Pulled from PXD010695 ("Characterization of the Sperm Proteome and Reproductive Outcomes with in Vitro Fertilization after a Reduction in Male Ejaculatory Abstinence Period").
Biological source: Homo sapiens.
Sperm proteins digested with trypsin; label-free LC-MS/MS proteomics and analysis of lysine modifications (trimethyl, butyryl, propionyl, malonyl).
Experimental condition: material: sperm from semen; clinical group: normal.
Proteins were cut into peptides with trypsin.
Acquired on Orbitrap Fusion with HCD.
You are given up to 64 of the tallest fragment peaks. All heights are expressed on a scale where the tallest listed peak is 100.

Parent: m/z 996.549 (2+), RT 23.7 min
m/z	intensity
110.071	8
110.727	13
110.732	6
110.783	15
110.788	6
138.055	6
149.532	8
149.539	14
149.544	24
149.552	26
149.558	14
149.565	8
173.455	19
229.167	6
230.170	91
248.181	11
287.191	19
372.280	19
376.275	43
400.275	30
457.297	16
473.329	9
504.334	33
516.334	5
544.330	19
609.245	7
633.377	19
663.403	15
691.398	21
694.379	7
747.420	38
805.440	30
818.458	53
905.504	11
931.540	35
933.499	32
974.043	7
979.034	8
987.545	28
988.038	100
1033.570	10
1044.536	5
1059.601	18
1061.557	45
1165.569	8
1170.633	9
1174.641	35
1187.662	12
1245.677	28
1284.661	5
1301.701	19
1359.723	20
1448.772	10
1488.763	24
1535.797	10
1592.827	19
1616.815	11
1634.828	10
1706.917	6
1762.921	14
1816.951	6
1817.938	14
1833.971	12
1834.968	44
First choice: (+229.16)-GLGSFNQQLANEQK(+229.16)
Estimated probability: 99%
Formula: C81[13C]8H144N22[15N]2O27
Monoisotopic mass: 1991.0842 Da
Intensity explained: 72%
Bond coverage: 13 of 13
Explained peaks:
ion	m/z
intact tag	230.170
b1+	287.191
a2+	372.280
y1+	376.275
b2+	400.275
b3+	457.297
y2+	504.334
a4+	516.334
b4+	544.330
y3+	633.377
a5+	663.403
b5+	691.398
y4+	747.420
b6+	805.440
y5+	818.458
a7+	905.504
y6+	931.540
b7+	933.499
parent-H2O++	987.545
parent-NH3++	988.038
b8-NH3+	1044.536
y7+	1059.601
b8+	1061.557
y8-NH3+	1170.633
b9+	1174.641
y8+	1187.662
b10+	1245.677
y9+	1301.701
b11+	1359.723
y10+	1448.772
b12+	1488.763
y11+	1535.797
y12+	1592.827
b13+	1616.815